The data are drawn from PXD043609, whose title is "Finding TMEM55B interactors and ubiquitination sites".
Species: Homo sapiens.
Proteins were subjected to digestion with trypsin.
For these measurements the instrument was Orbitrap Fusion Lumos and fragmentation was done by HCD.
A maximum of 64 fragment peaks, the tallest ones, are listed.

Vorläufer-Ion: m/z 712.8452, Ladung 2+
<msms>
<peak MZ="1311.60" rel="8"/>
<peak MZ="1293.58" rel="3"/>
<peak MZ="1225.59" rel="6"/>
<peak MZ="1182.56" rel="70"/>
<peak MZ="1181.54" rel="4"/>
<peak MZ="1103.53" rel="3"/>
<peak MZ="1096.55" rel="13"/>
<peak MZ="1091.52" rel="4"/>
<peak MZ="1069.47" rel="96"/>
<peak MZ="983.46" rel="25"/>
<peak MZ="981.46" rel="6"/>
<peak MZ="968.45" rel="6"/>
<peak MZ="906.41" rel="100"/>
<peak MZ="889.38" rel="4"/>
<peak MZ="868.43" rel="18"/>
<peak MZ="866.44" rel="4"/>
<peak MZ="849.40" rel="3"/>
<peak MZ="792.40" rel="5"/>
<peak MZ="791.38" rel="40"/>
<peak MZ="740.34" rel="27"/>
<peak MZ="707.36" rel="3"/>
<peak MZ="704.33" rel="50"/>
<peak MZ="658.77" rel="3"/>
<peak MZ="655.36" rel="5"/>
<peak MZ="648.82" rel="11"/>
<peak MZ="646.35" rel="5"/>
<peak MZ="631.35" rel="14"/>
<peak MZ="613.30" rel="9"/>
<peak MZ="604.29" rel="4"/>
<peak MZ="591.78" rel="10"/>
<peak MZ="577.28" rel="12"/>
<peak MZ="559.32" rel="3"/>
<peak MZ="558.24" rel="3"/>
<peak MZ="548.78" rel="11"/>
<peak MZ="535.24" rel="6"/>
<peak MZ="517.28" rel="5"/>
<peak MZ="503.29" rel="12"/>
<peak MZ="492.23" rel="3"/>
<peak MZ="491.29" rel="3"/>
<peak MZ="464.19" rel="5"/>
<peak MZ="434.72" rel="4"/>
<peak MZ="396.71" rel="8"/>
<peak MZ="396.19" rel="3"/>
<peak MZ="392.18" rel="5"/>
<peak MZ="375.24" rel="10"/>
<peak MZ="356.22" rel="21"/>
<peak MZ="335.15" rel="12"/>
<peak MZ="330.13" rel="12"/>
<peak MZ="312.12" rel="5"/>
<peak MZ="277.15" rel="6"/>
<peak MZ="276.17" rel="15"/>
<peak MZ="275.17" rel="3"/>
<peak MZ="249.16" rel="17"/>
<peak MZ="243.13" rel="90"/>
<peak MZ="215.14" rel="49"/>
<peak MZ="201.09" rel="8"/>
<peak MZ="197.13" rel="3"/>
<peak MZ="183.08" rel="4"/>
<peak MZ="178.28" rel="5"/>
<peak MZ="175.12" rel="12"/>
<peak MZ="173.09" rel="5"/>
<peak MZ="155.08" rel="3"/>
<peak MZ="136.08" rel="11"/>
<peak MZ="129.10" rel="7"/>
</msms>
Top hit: LELYDC[Carbamidomethyl]QQVTR, secure
Modifications: carbamidomethylation on C6
Mass error: -0.5 ppm
Backbone bonds with an ion: 10 of 10
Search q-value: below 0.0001
Protein match: F-box/LRR-repeat protein 2 (FBXL2, Q9UKC9)
Position in protein: 371-381
Species: Homo sapiens
Neutral mass: 1423.676 Da
Assignments:
y1 175.12
y2 276.17
y3 375.24
y4 503.29
y5 631.35
y6 791.38
y6^2+ 396.19
y7 906.41
y8 1069.47
y8^2+ 535.24
y9 1182.56
y9^2+ 591.78
y10 1311.60
b2 243.13
b3 356.22
y7-NH3 889.38
y10-H2O 1293.58
a2 215.14
precursor-NH3^2+ 704.33
internal LY-CO 249.16
internal LY 277.15
internal LYD 392.18
imm Y 136.08